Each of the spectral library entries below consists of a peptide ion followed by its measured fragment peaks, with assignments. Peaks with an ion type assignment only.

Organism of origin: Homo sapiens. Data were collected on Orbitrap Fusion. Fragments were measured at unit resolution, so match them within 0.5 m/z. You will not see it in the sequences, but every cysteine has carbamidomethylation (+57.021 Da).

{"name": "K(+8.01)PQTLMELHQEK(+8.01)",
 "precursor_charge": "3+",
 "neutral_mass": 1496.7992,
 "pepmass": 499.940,
 "mz": [137.2, 155.1, 234.1, 396.2, 412.2, 445.2, 549.2, 558.4, 576.4, 662.4, 836.4],
 "rel": [100, 39, 13, 34, 13, 12, 42, 12, 15, 14, 15],
 "annotation": ["y1-18", "y1", "b2", "y6^2", "y3", "b4-18", "y4", "b5-18", "b5", "y5", "b7"]}
Estimated confidence: secure

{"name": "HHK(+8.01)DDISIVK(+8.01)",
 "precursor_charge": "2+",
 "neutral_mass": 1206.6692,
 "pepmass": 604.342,
 "mz": [137.1, 155.1, 247.1, 254.1, 275.1, 411.3, 454.3, 535.9, 567.3, 595.6, 641.3, 754.3, 797.4, 798.5, 823.4, 841.3, 933.5, 934.5, 936.5, 954.4, 1053.5, 1070.6],
 "rel": [78, 62, 19, 44, 90, 12, 18, 100, 18, 19, 12, 13, 25, 13, 18, 24, 61, 34, 14, 22, 13, 21],
 "annotation": ["y1-18", "y1", "a2", "y2", "b2", "b3", "y4", "y9^2", "y5", "parent-18^2", "b5", "b6", "y7", "y7 13C", "b7-18", "b7", "y8", "y8 13C", "b8-18", "b8", "b9", "y9"]}
Estimated confidence: secure